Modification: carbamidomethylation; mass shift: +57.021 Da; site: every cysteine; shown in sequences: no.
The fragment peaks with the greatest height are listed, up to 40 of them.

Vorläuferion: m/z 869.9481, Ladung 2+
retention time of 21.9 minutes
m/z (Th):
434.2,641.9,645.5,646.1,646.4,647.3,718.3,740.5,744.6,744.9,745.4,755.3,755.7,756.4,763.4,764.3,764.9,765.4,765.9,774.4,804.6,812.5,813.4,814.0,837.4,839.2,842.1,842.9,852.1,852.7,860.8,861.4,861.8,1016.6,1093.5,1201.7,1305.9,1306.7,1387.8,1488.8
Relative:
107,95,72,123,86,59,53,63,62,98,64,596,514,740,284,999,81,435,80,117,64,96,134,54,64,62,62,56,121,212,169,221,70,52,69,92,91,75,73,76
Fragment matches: 434.2 y4, 646.4 y6 +PN[+0.9840], 774.4 y7 +K, 1016.6 y9 +NQ, 1201.7 y11 +NA, 1387.8 y13 +SV, 1488.8 y14 +T, 744.9 y14²⁺, 813.4 y15²⁺ +H, 837.4 b8, 1093.5 b10 +QK, 1305.9 b12 +PN[+0.9840], 756.4 y7-H2O, 641.9 y12-H2O²⁺, 804.6 y15-H2O²⁺, 861.4 precursor-H2O²⁺
Assignment: IHTSVNANQKPN[+0.9840]GTTR
Confidence: 98%
Could also be: nothing close
PTMs: deamidation on N12; Theoretical neutral mass: 1737.8758 Da; Error: +3.4 ppm; Bonds covered: 9 of 15; Neutral mass: 1737.882 Da

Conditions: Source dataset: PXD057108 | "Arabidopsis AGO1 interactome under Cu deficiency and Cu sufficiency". This sample is of Arabidopsis thaliana origin. Recorded for this sample: strain: Col-0; material: seedlings; time: 12 days growth; extract: Strep-Tactin affinity purification of TST-AGO1 complexes. Peptides were generated by digestion with trypsin. Fragment spectra were generated by CID and measured on Orbitrap Fusion. Expect fragment mass errors of up to 0.5 m/z.